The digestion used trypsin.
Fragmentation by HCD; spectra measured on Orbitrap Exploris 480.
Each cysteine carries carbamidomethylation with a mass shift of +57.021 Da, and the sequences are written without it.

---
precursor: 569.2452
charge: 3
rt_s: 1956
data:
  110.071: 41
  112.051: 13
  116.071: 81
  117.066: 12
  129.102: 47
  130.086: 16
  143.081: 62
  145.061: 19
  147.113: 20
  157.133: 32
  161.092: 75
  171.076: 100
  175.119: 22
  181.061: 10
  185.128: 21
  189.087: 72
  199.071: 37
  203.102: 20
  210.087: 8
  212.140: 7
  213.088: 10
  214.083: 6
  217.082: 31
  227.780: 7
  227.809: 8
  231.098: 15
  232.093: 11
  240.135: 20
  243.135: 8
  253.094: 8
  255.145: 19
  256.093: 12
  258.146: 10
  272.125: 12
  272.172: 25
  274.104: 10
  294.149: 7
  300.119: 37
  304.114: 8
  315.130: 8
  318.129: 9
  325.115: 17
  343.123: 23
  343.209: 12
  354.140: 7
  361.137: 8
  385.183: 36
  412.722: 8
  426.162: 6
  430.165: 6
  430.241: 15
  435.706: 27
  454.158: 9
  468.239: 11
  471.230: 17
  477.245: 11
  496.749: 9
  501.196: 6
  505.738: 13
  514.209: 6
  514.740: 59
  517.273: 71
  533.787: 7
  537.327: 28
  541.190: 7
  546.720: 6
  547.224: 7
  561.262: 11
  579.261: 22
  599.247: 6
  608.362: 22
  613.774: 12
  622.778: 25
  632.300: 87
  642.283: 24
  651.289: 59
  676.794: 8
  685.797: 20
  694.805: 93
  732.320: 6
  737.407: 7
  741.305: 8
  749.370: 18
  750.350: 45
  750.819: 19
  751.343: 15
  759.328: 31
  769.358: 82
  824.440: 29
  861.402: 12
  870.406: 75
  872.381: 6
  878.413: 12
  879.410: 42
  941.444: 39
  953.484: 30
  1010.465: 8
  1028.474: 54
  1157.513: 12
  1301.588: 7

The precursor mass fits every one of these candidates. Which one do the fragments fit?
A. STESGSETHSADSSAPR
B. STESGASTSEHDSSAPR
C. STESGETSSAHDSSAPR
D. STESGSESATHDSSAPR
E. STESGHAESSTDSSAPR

STESGSESATHDSSAPR, labeled D. b and y ions matched in the spectrum: 17 for A, 15 for B, 15 for C, 22 for D and 15 for E.

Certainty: 99%
Identified fragments:
m/z 110.07: imm. H
m/z 117.07: int SG-28
m/z 145.06: int SG
m/z 161.09: a2
m/z 171.08: b2-18
m/z 175.12: y1
m/z 189.09: b2
m/z 199.07: int ES-18
m/z 203.10: int TE-28
m/z 213.09: int TE-18
m/z 214.08: int SGS-18
m/z 217.08: int ES
m/z 231.10: int TE
m/z 232.09: int SGS
m/z 253.09: int HD
m/z 255.15: y2-17
m/z 256.09: int ESG-18
m/z 272.17: y2
m/z 274.10: int ESG
m/z 300.12: b3-18
m/z 304.11: int SES
m/z 318.13: b3
m/z 343.21: y3
m/z 354.14: int THD
m/z 361.14: int ESGS
m/z 385.18: y7^2
m/z 430.24: y4
m/z 435.71: y8^2
m/z 471.23: y9^2
m/z 505.74: y10-18^2
m/z 514.74: y10^2
m/z 517.27: y5
m/z 579.26: y11^2
m/z 613.77: y12-18^2
m/z 622.78: y12^2
m/z 632.30: y6
m/z 642.28: y13-18^2
m/z 651.29: y13^2
m/z 685.80: y14-18^2
m/z 694.81: y14^2
m/z 750.82: y15-17^2
m/z 751.34: y7-18
m/z 759.33: y15^2
m/z 769.36: y7
m/z 870.41: y8
m/z 941.44: y9
m/z 1010.47: y10-18
m/z 1028.47: y10
m/z 1157.51: y11